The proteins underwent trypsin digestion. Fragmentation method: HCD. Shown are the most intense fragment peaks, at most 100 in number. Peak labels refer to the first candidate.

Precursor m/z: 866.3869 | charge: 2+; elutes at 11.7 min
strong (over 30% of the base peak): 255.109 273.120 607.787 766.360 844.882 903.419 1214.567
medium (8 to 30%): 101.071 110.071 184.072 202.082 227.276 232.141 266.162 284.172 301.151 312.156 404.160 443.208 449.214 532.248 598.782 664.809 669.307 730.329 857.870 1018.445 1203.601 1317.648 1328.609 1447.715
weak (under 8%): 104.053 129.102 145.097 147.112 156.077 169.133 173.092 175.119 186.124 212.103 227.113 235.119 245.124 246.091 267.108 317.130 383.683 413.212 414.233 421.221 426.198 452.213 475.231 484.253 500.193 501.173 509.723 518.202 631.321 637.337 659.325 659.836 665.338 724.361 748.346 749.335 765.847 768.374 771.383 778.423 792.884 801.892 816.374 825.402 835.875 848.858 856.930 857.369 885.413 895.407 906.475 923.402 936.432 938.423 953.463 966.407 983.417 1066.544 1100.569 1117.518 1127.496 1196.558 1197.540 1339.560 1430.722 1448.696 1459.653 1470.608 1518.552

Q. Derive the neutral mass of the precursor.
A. Computed: 1730.759 Da. Method: (m/z − 1.00728) × 2.

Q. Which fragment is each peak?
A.
m/z 104.053: imm. M
m/z 110.071: imm. H
m/z 145.097: int. TA-CO
m/z 173.092: int. TA
m/z 175.119: y1
m/z 184.072: b2-H2O
m/z 202.082: b2
m/z 212.103: int. NP
m/z 232.141: y2
m/z 235.119: int. HP
m/z 245.124: a3
m/z 246.091: int. MN
m/z 255.109: b3-H2O
m/z 273.120: b3
m/z 312.156: int. PVD
m/z 317.130: int. AMN
m/z 383.683: y8²⁺
m/z 404.160: b4
m/z 426.198: int. NPVD
m/z 443.208: y9-H2O²⁺
m/z 449.214: int. PVDH
m/z 452.213: y9²⁺
m/z 475.231: y5
m/z 500.193: b5-H2O
m/z 501.173: b5-NH3
m/z 509.723: y10²⁺
m/z 518.202: b5
m/z 532.248: y6
m/z 598.782: y12-H2O²⁺
m/z 607.787: y12²⁺
m/z 664.809: y13²⁺
m/z 669.307: y7
m/z 730.329: y14²⁺
m/z 748.346: y8-H2O
m/z 749.335: y8-NH3
m/z 765.847: y15²⁺
m/z 766.360: y8
m/z 816.374: y16²⁺
m/z 857.870: prec-NH3²⁺
m/z 885.413: y9-H2O
m/z 903.419: y9
m/z 966.407: b9
m/z 1018.445: y10
m/z 1117.518: y11
m/z 1196.558: y12-H2O
m/z 1197.540: y12-NH3
m/z 1214.567: y12
m/z 1328.609: y13
m/z 1459.653: y14

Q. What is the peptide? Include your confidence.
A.
  (carb)-GTAMNPVDHPHGGGEGR | fairly high, 85%
  something unlisted | very low, 15%

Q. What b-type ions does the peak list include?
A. b2, b3, b4, b5 and b9.

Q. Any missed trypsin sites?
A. Zero.